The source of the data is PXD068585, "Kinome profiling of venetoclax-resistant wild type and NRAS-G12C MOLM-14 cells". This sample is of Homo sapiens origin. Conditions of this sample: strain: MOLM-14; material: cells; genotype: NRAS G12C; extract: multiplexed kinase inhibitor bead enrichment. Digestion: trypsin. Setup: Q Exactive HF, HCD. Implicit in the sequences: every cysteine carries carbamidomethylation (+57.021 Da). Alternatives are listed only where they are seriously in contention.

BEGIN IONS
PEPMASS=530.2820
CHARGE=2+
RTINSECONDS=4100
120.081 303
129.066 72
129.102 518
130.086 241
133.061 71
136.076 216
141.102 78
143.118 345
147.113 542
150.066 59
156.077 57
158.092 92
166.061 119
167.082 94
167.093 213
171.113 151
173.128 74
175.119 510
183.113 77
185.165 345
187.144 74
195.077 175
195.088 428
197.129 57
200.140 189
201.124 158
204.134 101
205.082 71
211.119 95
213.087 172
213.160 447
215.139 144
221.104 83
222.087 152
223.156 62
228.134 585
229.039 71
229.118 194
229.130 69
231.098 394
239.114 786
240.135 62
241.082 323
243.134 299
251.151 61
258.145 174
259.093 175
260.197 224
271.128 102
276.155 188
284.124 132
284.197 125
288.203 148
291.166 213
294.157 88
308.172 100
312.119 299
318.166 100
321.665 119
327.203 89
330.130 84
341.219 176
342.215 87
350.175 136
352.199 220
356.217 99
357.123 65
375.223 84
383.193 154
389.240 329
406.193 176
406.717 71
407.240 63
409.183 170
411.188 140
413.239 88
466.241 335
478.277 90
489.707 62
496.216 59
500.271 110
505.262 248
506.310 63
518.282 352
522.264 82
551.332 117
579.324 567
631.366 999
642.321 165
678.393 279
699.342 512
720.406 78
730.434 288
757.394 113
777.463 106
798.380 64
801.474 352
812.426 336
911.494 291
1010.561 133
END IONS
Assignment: EEAVLELEK [0.99]
Formula: C46H78N10O18 | Calculated mass: 1058.5496 Da | Precursor mass error: -0.1 ppm | Intensity explained: 30% | Cleavages seen: 7 of 8 | Protein match: Tyrosine-protein kinase Fer (FER, P16591) | Residues: 327-335 | Stretches of unproven order: none
Peaks accounted for: 147.113 (y1), 276.155 (y2), 389.240 (y3), 518.282 (y4), 631.366 (y5), 730.434 (y6), 801.474 (y7), 259.093 (b2), 330.130 (b3), 129.102 (y1-H2O), 130.086 (y1-NH3), 258.145 (y2-H2O), 500.271 (y4-H2O), 241.082 (b2-H2O), 312.119 (b3-H2O), 411.188 (b4-H2O), 231.098 (a2), 284.197 (AVL internal), 356.217 (LEL internal), 413.239 (EAVL internal)